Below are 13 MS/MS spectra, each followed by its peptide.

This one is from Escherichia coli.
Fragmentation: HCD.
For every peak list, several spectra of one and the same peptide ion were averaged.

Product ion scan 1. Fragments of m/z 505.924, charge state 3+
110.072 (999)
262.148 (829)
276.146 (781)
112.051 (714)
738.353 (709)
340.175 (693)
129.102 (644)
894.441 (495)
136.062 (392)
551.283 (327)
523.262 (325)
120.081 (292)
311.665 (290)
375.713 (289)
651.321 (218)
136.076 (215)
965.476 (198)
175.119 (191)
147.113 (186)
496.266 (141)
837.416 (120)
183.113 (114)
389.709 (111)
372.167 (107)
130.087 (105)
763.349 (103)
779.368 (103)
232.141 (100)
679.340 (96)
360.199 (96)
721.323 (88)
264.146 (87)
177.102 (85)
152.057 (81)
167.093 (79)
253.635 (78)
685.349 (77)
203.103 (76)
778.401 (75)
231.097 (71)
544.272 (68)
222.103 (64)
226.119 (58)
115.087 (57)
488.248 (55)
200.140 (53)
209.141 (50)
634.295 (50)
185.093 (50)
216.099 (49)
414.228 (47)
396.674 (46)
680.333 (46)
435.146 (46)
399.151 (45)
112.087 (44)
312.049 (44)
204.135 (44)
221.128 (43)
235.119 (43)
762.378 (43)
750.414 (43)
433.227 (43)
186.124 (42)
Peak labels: 175.119 y(1)+ +R | 232.141 y(2)+ +G | 360.199 y(3)+ +Q | 523.262 y(4)+ +Y | 651.321 y(5)+ +Q | 738.353 y(6)+ +S | 837.416 y(7)+ +V | 894.441 y(8)+ +G | 965.476 y(9)+ +A | 680.333 y(12)++ +AWH | 414.228 b(3)+ +RAW | 551.283 b(4)+ +H | 276.146 b(4)++ | 311.665 b(5)++ +A | 679.340 b(6)+ +G | 340.175 b(6)++ | 778.401 b(7)+ +V | 389.709 b(7)++ | 433.227 b(8)++ +S | 634.295 y(5)-NH3+ | 721.323 y(6)-NH3+ | 488.248 b(9)-H2O++ | 750.414 a(7)+ | 216.099 internal SQ | 110.072 H immonium | 112.087 R-NH3 immonium | 136.076 Y immonium
Match: RAWHAGVSQYQGR - very high, 99%

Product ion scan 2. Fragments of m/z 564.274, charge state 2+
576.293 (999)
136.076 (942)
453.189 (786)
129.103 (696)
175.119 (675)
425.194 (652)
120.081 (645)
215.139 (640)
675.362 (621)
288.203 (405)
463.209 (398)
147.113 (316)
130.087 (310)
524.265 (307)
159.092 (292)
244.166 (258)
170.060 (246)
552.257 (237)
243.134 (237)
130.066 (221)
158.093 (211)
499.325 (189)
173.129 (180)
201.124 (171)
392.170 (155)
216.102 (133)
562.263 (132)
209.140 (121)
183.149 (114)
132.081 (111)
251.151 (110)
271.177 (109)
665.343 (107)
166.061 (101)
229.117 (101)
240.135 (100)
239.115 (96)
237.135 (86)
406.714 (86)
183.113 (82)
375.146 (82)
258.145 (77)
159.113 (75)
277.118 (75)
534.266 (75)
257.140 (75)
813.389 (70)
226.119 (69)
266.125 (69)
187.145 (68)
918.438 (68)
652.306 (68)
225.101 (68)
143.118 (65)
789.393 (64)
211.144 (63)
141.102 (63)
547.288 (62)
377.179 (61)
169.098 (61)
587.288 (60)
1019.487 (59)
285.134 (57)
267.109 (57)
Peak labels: 175.119 y(1)+ +R | 392.170 y(3)+ +GC[Carbamidomethyl] | 463.209 y(4)+ +A | 576.293 y(5)+ +L | 675.362 y(6)+ +V | 406.714 y(7)++ +H | 453.189 b(4)+ | 552.257 b(5)+ +V | 665.343 b(6)+ +L | 158.093 y(1)-NH3+ | 375.146 y(3)-NH3+ | 425.194 a(4)+ | 524.265 a(5)+ | 120.081 F immonium
Match: Q[Gln->pyro-Glu]GFHVLAGC[Carbamidomethyl]R - very high, 99%

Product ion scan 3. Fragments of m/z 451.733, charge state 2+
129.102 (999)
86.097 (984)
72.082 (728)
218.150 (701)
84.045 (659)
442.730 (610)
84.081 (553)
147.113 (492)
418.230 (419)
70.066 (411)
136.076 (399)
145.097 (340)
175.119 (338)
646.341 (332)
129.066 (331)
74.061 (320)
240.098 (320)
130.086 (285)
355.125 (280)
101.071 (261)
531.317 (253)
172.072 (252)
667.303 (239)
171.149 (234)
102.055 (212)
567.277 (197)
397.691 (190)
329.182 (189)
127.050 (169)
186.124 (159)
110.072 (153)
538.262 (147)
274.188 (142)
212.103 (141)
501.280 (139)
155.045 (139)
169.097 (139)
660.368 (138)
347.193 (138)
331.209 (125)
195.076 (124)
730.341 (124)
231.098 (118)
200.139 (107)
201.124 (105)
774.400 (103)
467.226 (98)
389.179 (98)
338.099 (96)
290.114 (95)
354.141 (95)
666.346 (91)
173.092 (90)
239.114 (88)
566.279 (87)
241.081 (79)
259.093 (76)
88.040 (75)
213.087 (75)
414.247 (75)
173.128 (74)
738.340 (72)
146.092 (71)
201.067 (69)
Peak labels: 147.113 y(1)+ +K | 218.150 y(2)+ +A | 347.193 y(3)+ +E | 418.230 y(4)+ +A | 531.317 y(5)+ +L | 646.341 y(6)+ +D | 774.400 y(7)+ +Q | 129.102 y(1)-H2O+ | 130.086 y(1)-NH3+ | 200.139 y(2)-H2O+ | 201.124 y(2)-NH3+ | 329.182 y(3)-H2O+ | 239.114 b(2)-H2O+ | 240.098 b(2)-NH3+ | 354.141 b(3)-H2O+ | 355.125 b(3)-NH3+ | 467.226 b(4)-H2O+ | 538.262 b(5)-H2O+ | 667.303 b(6)-H2O+ | 738.340 b(7)-H2O+ | 101.071 a(1)+ | 442.730 precursor-H2O++ | 84.045 E-H2O immonium | 84.081 K-NH3 immonium | 86.097 L/I immonium | 88.040 D immonium | 102.055 E immonium
Match: QQDLAEAK - very high, 99%

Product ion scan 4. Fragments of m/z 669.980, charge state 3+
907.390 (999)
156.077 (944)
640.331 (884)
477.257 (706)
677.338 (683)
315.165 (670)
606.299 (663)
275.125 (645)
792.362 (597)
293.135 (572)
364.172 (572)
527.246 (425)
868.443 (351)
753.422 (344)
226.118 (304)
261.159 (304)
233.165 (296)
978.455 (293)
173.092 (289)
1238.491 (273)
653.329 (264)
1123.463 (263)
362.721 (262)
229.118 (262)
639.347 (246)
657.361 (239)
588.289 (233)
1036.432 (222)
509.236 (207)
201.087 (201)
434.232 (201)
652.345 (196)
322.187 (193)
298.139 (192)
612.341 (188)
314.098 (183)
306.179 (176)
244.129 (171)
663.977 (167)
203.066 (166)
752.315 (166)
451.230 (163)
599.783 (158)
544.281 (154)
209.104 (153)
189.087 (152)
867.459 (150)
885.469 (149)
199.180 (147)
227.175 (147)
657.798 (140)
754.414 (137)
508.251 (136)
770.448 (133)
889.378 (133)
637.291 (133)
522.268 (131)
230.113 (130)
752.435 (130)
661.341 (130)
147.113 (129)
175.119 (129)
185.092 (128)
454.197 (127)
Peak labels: 156.077 y(1)+ +H | 293.135 y(2)+ +H | 364.172 y(3)+ +A | 477.257 y(4)+ +L | 606.299 y(5)+ +E | 677.338 y(6)+ +A | 792.362 y(7)+ +D | 907.390 y(8)+ +D | 454.197 y(8)++ | 1036.432 y(9)+ +E | 1123.463 y(10)+ +S | 1238.491 y(11)+ +D | 230.113 b(2)+ +QT | 657.361 b(6)+ | 885.469 b(8)+ +LD | 275.125 y(2)-H2O+ | 588.289 y(5)-H2O+ | 889.378 y(8)-H2O+ | 527.246 b(5)-NH3+ | 639.347 b(6)-H2O+ | 640.331 b(6)-NH3+ | 752.435 b(7)-H2O+ | 867.459 b(8)-H2O+ | 868.443 b(8)-NH3+ | 434.232 b(8)-H2O++ | 599.783 b(11)-H2O++ | 663.977 precursor-H2O+++ | 173.092 internal AE-CO | 199.180 internal IL-CO | 201.087 internal AE | 203.066 internal DS | 209.104 internal AH | 227.175 internal IL | 229.118 internal LD | 244.129 internal DK | 315.165 internal DKA | 322.187 internal LAH | 451.230 internal ELAH
Match: QTDKAILDSEDDAELAHH - very high, 99%

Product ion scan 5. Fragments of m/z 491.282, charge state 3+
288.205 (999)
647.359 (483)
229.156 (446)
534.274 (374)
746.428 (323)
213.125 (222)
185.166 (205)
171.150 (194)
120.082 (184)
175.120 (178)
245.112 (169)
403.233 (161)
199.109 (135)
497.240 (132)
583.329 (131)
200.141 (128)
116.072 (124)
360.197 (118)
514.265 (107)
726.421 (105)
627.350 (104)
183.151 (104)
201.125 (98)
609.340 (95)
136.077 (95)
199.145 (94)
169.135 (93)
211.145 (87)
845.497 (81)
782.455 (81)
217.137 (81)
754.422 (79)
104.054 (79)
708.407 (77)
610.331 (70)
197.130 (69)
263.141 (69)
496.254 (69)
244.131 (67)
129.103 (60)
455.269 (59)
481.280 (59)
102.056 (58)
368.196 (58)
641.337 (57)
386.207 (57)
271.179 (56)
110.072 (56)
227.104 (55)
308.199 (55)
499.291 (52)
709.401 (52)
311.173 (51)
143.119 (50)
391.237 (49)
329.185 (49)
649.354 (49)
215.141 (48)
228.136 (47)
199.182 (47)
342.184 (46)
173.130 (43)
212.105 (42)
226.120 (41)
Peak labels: 175.120 y(1)+ +R | 288.205 y(2)+ +I | 403.233 y(3)+ +D | 534.274 y(4)+ +M | 647.359 y(5)+ +L | 746.428 y(6)+ +V | 845.497 y(7)+ +V | 329.185 b(3)+ +QSL | 514.265 b(5)+ +QG | 627.350 b(6)+ +L | 726.421 b(7)+ +V | 271.179 y(2)-NH3+ | 386.207 y(3)-NH3+ | 311.173 b(3)-H2O+ | 496.254 b(5)-H2O+ | 497.240 b(5)-NH3+ | 609.340 b(6)-H2O+ | 708.407 b(7)-H2O+ | 171.150 internal VV-CO | 173.130 internal SL-CO | 199.145 internal VV | 201.125 internal SL | 104.054 M immonium | 709.401 b(7)-H2O+ iso1
Match: QSLQGLVVLMDIR - very high, 99%

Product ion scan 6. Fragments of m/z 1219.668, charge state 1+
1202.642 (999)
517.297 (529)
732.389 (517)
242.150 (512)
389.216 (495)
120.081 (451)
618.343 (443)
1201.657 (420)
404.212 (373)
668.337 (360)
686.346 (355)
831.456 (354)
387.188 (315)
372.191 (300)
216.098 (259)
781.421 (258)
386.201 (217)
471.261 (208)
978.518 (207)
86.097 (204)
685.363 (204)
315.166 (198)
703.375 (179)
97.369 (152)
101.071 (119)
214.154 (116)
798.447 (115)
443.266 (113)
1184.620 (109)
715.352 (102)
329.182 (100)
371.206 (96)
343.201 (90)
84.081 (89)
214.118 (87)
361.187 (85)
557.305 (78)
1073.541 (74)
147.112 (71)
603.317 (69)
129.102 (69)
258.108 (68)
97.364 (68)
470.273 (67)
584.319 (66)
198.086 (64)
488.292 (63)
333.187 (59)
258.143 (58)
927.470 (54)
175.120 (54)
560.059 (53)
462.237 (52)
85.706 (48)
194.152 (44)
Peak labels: 147.112 y(1)+ +K | 404.212 y(3)+ +QE | 517.297 y(4)+ +L | 618.343 y(5)+ +T | 732.389 y(6)+ +N | 831.456 y(7)+ +V | 978.518 y(8)+ +F | 242.150 b(2)+ +QL | 389.216 b(3)+ +F | 488.292 b(4)+ +V | 703.375 b(6)+ +NT | 129.102 y(1)-H2O+ | 258.143 y(2)-H2O+ | 386.201 y(3)-H2O+ | 715.352 y(6)-NH3+ | 584.319 b(5)-H2O+ | 685.363 b(6)-H2O+ | 686.346 b(6)-NH3+ | 798.447 b(7)-H2O+ | 101.071 a(1)+ | 214.154 a(2)+ | 1201.657 precursor-H2O+ | 1202.642 precursor-NH3+ | 198.086 internal NT-H2O | 214.118 internal VN | 216.098 internal NT | 258.108 internal QE | 315.166 internal VNT | 329.182 internal NTL | 343.201 internal TLQ | 361.187 internal FVN | 462.237 internal FVNT | 84.081 K-NH3 immonium | 86.097 L/I immonium | 120.081 F immonium
Match: QLFVNTLQEK - very high, 99%

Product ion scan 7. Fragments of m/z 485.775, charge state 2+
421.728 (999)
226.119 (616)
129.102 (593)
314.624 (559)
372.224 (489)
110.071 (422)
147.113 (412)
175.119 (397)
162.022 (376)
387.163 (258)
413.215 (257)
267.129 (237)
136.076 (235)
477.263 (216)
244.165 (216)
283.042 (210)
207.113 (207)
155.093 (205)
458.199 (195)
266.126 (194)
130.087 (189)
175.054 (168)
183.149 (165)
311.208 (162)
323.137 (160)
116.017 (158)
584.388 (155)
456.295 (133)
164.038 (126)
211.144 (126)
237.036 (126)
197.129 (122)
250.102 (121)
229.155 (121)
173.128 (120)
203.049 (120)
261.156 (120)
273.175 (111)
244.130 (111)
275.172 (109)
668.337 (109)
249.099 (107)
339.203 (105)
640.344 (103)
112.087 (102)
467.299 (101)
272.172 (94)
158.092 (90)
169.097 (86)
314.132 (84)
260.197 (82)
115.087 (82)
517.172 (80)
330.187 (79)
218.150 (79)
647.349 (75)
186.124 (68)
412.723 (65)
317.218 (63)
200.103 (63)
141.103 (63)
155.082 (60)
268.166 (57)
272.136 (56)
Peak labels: 147.113 y(1)+ +K | 584.388 y(5)+ | 272.136 b(2)+ +RD | 387.163 b(3)+ +D | 458.199 b(4)+ +A | 668.337 b(6)+ +PL | 412.723 b(7)++ +R | 129.102 y(1)-H2O+ | 130.087 y(1)-NH3+ | 640.344 a(6)+ | 477.263 precursor-NH3++ | 112.087 R-NH3 immonium
Match: RDDAPLRK - high, 90%

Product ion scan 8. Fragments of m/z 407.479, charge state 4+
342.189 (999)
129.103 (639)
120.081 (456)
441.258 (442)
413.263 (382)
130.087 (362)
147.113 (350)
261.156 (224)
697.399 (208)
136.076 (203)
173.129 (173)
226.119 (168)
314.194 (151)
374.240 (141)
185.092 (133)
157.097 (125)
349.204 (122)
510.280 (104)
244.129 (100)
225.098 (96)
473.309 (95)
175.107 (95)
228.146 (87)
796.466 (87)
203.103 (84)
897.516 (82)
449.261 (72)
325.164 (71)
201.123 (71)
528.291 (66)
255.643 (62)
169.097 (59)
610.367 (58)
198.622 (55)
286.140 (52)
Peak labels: 147.113 y(1)+ +K | 261.156 y(2)+ +N | 374.240 y(3)+ +I | 473.309 y(4)+ +V | 610.367 y(5)+ +H | 697.399 y(6)+ +S | 349.204 y(6)++ | 796.466 y(7)+ +V | 897.516 y(8)+ +T | 449.261 y(8)++ | 228.146 b(2)+ +RA | 342.189 b(3)+ +N | 441.258 b(4)+ +V | 528.291 b(5)+ +S | 129.103 y(1)-H2O+ | 130.087 y(1)-NH3+ | 244.129 y(2)-NH3+ | 325.164 b(3)-NH3+ | 510.280 b(5)-H2O+ | 255.643 b(5)-H2O++ | 314.194 a(3)+ | 413.263 a(4)+ | 173.129 internal TV-CO | 175.107 internal TT-CO | 185.092 internal TT-H2O | 201.123 internal TV | 203.103 internal TT | 225.098 internal SH
Match: RANVSTTTVSHVINK - very high, 99%

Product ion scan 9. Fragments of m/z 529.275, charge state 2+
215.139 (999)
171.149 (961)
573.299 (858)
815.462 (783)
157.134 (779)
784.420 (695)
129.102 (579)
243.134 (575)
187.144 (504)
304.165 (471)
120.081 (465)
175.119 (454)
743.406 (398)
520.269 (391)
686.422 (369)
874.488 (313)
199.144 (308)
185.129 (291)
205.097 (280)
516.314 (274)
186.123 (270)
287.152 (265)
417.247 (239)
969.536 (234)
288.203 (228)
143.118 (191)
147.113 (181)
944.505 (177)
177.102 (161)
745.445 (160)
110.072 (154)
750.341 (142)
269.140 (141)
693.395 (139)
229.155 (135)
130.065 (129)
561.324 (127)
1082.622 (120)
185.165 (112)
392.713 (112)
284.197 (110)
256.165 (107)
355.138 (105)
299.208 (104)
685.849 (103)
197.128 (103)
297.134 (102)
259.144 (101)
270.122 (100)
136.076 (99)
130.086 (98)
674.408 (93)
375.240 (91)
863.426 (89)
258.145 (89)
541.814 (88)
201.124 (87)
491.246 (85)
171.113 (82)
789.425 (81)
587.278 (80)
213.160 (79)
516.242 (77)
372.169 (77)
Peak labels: 175.119 y(1)+ +R | 573.299 y(5)+ | 287.152 y(5)++ | 743.406 y(7)+ +GL | 372.169 b(3)+ +QWG | 297.134 b(2)-H2O+ | 355.138 b(3)-NH3+ | 520.269 precursor-H2O++
Match: QWGLPVSDR - very high, 99%

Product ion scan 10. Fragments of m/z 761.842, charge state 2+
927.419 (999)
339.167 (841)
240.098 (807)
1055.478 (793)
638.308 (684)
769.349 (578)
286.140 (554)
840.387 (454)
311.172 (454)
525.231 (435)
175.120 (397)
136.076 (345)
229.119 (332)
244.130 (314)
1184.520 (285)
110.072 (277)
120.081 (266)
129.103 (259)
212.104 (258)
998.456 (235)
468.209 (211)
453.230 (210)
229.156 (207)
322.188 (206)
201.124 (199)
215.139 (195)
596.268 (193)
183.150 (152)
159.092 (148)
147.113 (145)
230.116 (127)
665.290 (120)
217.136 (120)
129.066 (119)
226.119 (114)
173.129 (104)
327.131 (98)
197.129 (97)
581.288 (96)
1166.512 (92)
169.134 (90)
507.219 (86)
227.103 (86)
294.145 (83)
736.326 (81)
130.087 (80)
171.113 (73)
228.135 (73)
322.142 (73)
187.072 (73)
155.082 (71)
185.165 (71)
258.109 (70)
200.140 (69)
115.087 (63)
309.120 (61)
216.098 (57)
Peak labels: 175.120 y(1)+ +R | 322.188 y(2)+ +F | 453.230 y(3)+ +M | 581.288 y(4)+ +Q | 638.308 y(5)+ +G | 769.349 y(6)+ +M | 840.387 y(7)+ +A | 927.419 y(8)+ +S | 998.456 y(9)+ +A | 1055.478 y(10)+ +G | 1184.520 y(11)+ +E | 240.098 b(2)+ +Q[Gln->pyro-Glu]Q | 339.167 b(3)+ +V | 468.209 b(4)+ +E | 525.231 b(5)+ +G | 596.268 b(6)+ +A | 1166.512 y(11)-H2O+ | 322.142 b(3)-NH3+ | 507.219 b(5)-H2O+ | 665.290 b(7)-H2O+ | 736.326 b(8)-H2O+ | 212.104 a(2)+ | 311.172 a(3)+ | 129.066 internal GA | 187.072 internal EG | 200.140 internal QV-CO | 201.124 internal VE-CO | 216.098 internal GAS | 228.135 internal QV | 229.119 internal VE | 230.116 internal ASA | 258.109 internal EGA | 286.140 internal VEG | 120.081 F immonium
Match: Q[Gln->pyro-Glu]QVEGASAMGQMFR - very high, 99%

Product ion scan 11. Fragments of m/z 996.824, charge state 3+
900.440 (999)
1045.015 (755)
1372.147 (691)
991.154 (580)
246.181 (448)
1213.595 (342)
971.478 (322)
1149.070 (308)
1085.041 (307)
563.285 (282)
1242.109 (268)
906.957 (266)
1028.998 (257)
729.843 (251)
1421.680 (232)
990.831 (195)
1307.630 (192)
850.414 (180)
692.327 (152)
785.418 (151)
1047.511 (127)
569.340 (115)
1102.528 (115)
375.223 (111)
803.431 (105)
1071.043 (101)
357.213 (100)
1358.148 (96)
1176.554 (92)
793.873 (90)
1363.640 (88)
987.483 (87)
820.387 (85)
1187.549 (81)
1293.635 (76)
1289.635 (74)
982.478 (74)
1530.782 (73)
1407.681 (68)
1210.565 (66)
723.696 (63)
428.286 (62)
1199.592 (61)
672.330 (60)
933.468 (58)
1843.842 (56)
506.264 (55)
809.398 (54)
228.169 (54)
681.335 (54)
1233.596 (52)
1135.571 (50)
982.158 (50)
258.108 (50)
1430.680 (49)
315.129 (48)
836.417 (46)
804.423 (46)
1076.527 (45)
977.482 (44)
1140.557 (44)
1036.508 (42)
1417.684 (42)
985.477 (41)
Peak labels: 246.181 y(2)+ +VK | 375.223 y(3)+ +E | 506.264 y(4)+ +M | 563.285 y(5)+ +G | 692.327 y(6)+ +E | 820.387 y(7)+ +Q | 933.468 y(8)+ +L | 1047.511 y(9)+ +N | 1176.554 y(10)+ +E | 1289.635 y(11)+ +L | 1530.782 y(13)+ +QL | 1045.015 y(18)++ | 1102.528 y(19)++ +N[Deamidated] | 1210.565 y(21)++ +SE | 569.340 b(5)+ | 785.418 b(7)+ +SE | 900.440 b(8)+ +N[Deamidated] | 1187.549 b(11)+ +SAE | 672.330 b(12)++ +R | 729.843 b(13)++ +D | 793.873 b(14)++ +Q | 850.414 b(15)++ +L | 906.957 b(16)++ +L | 971.478 b(17)++ +E | 1085.041 b(19)++ +NL | 1149.070 b(20)++ +Q | 1213.595 b(21)++ +E | 1242.109 b(22)++ +G | 1307.630 b(23)++ +M | 1372.147 b(24)++ +E | 1421.680 b(25)++ +V | 228.169 y(2)-H2O+ | 357.213 y(3)-H2O+ | 1036.508 y(18)-NH3++ | 1407.681 y(25)-H2O++ | 1076.527 b(19)-NH3++ | 1140.557 b(20)-NH3++ | 1233.596 b(22)-NH3++ | 1363.640 b(24)-NH3++ | 991.154 precursor-NH3+++ | 258.108 internal QE | 315.129 internal QEG
Match: RAVIESEN[Deamidated]SAERDQLLENLQEGMEVK - very high, 99%

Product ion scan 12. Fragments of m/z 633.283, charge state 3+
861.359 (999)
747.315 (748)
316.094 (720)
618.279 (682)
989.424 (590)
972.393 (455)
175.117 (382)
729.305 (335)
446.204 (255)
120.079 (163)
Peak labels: 175.117 y(1)+ +R | 618.279 y(5)+ | 747.315 y(6)+ +E | 861.359 y(7)+ +N | 989.424 y(8)+ +Q | 446.204 b(4)+ | 729.305 y(6)-H2O+ | 972.393 y(8)-NH3+ | 316.094 b(3)-NH3+ | 120.079 F immonium
Match: QGM[Oxidation]ISFTQQNEQEADR - high, 90%

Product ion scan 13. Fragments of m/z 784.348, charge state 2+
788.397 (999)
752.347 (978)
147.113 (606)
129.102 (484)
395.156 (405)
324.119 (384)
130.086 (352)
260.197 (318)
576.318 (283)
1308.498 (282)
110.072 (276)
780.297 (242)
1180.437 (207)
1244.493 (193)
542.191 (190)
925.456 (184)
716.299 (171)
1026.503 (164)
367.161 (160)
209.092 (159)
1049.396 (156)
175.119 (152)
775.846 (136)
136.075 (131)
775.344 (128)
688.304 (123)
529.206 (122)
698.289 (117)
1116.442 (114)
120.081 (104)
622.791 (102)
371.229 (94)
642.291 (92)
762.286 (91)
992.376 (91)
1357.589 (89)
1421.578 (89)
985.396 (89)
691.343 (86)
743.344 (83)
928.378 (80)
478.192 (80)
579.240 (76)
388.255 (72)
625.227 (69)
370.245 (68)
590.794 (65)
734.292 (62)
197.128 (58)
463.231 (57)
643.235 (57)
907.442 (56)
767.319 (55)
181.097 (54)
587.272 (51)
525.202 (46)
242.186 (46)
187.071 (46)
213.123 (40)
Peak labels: 147.113 y(1)+ +K | 260.197 y(2)+ +I | 388.255 y(3)+ +Q | 576.318 y(5)+ +GM | 691.343 y(6)+ +D | 788.397 y(7)+ +P | 925.456 y(8)+ +H | 463.231 y(8)++ | 1026.503 y(9)+ +T | 587.272 y(10)++ +M[Oxidation] | 622.791 y(11)++ +A | 209.092 b(2)+ +Q[Gln->pyro-Glu]P | 324.119 b(3)+ +D | 395.156 b(4)+ +A | 542.191 b(5)+ +M[Oxidation] | 643.235 b(6)+ +T | 780.297 b(7)+ +H | 992.376 b(9)+ +PD | 1049.396 b(10)+ +G | 525.202 b(10)++ | 1180.437 b(11)+ +M | 1308.498 b(12)+ +Q | 1421.578 b(13)+ +I | 129.102 y(1)-H2O+ | 130.086 y(1)-NH3+ | 242.186 y(2)-H2O+ | 370.245 y(3)-H2O+ | 371.229 y(3)-NH3+ | 907.442 y(8)-H2O+ | 590.794 y(11)-CH4SO++ | 478.192 b(5)-CH4SO+ | 579.240 b(6)-CH4SO+ | 625.227 b(6)-H2O+ | 716.299 b(7)-CH4SO+ | 762.286 b(7)-H2O+ | 928.378 b(9)-CH4SO+ | 985.396 b(10)-CH4SO+ | 1116.442 b(11)-CH4SO+ | 1244.493 b(12)-CH4SO+ | 1357.589 b(13)-CH4SO+ | 181.097 a(2)+ | 367.161 a(4)+ | 752.347 precursor-CH4SO++ | 775.344 precursor-H2O++ | 187.071 internal DA | 529.206 internal PDGMQ | 642.291 internal PDGMQI | 110.072 H immonium | 775.846 precursor-H2O++ iso1
Match: Q[Gln->pyro-Glu]PDAM[Oxidation]THPDGMQIK - very high, 99%